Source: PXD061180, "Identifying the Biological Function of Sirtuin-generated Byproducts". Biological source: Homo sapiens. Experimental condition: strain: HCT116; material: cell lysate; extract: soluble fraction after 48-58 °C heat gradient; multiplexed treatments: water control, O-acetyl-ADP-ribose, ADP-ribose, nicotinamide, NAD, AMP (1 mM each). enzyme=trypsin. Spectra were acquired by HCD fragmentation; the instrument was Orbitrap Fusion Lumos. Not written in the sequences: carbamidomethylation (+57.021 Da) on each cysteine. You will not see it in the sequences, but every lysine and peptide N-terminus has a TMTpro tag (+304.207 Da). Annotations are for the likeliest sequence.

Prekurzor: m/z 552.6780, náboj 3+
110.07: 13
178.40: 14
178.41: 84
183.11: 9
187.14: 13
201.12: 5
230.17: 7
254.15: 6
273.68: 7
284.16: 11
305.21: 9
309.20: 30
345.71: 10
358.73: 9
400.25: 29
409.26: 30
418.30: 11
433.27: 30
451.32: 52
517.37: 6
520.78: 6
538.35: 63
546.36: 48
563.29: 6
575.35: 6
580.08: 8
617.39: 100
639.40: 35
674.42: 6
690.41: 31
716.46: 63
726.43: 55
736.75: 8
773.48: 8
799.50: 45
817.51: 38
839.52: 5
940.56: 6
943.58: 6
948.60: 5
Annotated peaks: 183.11 int VT-H2O | 201.12 int VT | 305.21 intact tag | 433.27 b1 | 451.32 y1 | 538.35 y2 | 546.36 b2 | 617.39 b3 | 639.40 y3 | 716.46 b4 | 726.43 y4 | 799.50 b5-H2O | 817.51 b5 | 839.52 y5 | 940.56 y6
Proposed peptides:
1. QLAVTLSTSK (99%)
PTMs: only the fixed ones; Calculated monoisotopic mass: 1655.0115 Da; Explained intensity: 60%; Bond coverage: 9 of 9; Species: Homo sapiens; Measured neutral mass: 1655.012 Da; Order not fixed by the main ion series: none